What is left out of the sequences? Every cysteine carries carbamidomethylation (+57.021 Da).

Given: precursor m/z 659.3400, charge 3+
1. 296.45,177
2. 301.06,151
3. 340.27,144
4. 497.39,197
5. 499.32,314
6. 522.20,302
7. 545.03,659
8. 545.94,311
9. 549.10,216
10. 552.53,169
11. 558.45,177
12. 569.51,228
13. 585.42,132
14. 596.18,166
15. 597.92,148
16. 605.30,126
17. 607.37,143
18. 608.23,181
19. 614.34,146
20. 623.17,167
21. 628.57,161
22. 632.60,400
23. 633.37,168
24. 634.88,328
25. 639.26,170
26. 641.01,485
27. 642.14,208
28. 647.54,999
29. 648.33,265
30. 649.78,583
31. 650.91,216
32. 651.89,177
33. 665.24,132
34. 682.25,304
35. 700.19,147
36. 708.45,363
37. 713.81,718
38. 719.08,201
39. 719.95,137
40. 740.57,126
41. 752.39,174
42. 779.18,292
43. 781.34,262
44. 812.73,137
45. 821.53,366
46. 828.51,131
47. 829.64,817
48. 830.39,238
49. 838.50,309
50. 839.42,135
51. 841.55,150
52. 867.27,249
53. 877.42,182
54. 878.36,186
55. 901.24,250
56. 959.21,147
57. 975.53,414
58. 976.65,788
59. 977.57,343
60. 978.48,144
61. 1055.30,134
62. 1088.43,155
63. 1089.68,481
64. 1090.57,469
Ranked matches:
#1 WNPVANVTGTDIWSFLR (prob. 90%)
Modified residues: none
Formula: C92H134N24O25
Calculated monoisotopic mass: 1974.9952 Da
Error: +1.5 ppm
Explained intensity: 16%
Backbone bonds with an ion: 7 of 16
From protein: Adenosine 5'-phosphosulfate reductase (KP509_32G028100, Q6PMM2)
Location: 251-267
Peak identities: y4 (522.20); y5 (708.45); y6 (821.53); y13(2+) (740.57); y15(2+) (838.50); b2 (301.06); b4 (497.39); b6 (682.25); b7 (781.34); b12(2+) (634.88); b6-17 (665.24)

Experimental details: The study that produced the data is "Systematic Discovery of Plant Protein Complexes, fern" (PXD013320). The sample was taken from Ceratopteris richardii. Conditions of this sample: run type: fraction series; material: frond extract; extract: native extract, size exclusion chromatography. The proteins had been digested by trypsin. Acquired on Orbitrap Fusion. The fragment scans are low resolution (about ±0.5 m/z).